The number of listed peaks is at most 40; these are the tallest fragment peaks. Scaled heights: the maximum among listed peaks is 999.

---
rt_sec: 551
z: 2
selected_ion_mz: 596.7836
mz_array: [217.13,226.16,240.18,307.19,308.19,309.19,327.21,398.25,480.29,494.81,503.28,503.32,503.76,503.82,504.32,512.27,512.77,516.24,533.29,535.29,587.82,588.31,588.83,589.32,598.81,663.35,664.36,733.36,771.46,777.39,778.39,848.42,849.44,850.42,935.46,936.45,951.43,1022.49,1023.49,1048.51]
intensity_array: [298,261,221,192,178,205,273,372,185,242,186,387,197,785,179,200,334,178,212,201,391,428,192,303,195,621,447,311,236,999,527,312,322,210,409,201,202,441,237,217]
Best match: GLSSANGADIC[+57.0215]K [99%]
PTMs: carbamidomethylation on C11; Formula: C47H81N15O19S; Theoretical neutral mass: 1191.5554 Da; Mass error: -2.3 ppm; Explained intensity: 45%; Bond coverage: 7 of 11; Observed mass: 1191.553 Da; Residues the ladder does not order: G1-L2, G7-A8, D9-I10, C11-K12
Annotation: 240.18 is b(3)-H2O, 307.19 is y(2), 327.21 is b(4)-H2O, 398.25 is b(5)-H2O, 512.27 is b(6)-H2O, 535.29 is y(4), 587.82 is parent-H2O^2, 663.35 is y(6), 777.39 is y(7), 778.39 is y(7) 13C, 848.42 is y(8), 935.46 is y(9), 936.45 is y(9) 13C, 1022.49 is y(10), 1023.49 is y(10) 13C

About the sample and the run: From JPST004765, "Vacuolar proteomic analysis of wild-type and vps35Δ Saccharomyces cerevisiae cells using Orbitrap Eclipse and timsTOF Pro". The specimen is from Saccharomyces cerevisiae. Recorded for this sample: strain: BY4741; material: isolated vacuoles; genotype: vps35 deletion; time: stationary phase. Digestion protease: trypsin. MS2 resolution: low (0.5 m/z tolerance).